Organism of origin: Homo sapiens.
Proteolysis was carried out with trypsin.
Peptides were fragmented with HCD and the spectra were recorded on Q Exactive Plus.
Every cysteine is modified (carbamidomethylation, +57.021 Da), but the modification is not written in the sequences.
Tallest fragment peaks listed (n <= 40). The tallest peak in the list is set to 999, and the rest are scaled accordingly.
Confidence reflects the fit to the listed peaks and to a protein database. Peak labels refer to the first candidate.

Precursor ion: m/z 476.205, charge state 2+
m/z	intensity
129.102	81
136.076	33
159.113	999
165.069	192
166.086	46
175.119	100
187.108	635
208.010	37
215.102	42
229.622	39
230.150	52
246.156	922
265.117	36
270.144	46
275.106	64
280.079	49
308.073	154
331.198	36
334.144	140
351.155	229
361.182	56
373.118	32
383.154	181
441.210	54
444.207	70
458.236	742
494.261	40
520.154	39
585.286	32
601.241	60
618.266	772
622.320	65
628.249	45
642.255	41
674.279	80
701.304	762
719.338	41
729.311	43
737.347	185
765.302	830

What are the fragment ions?
| m/z | ion |
|---|---|
| 175.12 | y1+ |
| 246.16 | y2+ |
| 361.18 | y3+ |
| 458.24 | y4+ |
| 229.62 | y4++ |
| 618.27 | y5+ |
| 765.30 | y6+ |
| 383.15 | y6++ |
| 187.11 | b2+ |
| 334.14 | b3+ |
| 441.21 | y4-NH3+ |
| 601.24 | y5-NH3+ |
| 701.30 | y6-CH4SO+ |
| 351.16 | y6-CH4SO++ |
| 270.14 | b3-CH4SO+ |
| 642.26 | b6-CH4SO+ |
| 159.11 | a2+ |
| 444.21 | prec-CH4SO++ |
| 280.08 | M[Oxidation]C-CO internal |
| 308.07 | M[Oxidation]C internal |
| 373.12 | CPD internal |
| 520.15 | M[Oxidation]CPD internal |

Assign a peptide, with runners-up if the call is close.
SVM[Oxidation]CPDAR (confidence 0.99)

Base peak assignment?
mz=159.113; ion=a2+; description=the first 2 residues (SV), charge 1+, minus CO

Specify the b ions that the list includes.
b2 and b3.